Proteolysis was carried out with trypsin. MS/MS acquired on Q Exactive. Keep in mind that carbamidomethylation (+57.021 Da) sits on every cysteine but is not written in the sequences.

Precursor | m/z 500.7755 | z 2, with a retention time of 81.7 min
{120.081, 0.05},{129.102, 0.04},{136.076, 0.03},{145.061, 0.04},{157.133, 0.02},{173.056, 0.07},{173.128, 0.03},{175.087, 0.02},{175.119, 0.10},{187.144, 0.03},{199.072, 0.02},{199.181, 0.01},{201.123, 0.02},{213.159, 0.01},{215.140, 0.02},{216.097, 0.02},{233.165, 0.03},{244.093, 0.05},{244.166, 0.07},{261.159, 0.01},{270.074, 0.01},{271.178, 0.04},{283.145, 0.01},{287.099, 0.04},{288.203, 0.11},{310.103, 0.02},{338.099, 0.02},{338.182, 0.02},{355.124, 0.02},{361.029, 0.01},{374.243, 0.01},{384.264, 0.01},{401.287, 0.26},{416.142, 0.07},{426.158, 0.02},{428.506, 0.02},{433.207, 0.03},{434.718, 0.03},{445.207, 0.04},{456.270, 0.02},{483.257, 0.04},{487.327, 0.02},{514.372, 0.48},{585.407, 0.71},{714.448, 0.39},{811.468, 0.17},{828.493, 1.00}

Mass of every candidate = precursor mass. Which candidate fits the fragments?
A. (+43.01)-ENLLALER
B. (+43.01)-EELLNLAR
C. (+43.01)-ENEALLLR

C, that is, (+43.01)-ENEALLLR.

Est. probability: 90%
Fragment assignments:
828.493  y7
585.407  y5
514.372  y4
714.448  y6
401.287  y3
811.468  y7-NH3
288.203  y2
175.119  y1
416.142  b3
173.056  b1
244.093  internal-NE
287.099  b2
145.061  a1
271.178  y2-NH3
216.097  internal-NE-CO
384.264  y3-NH3
270.074  b2-NH3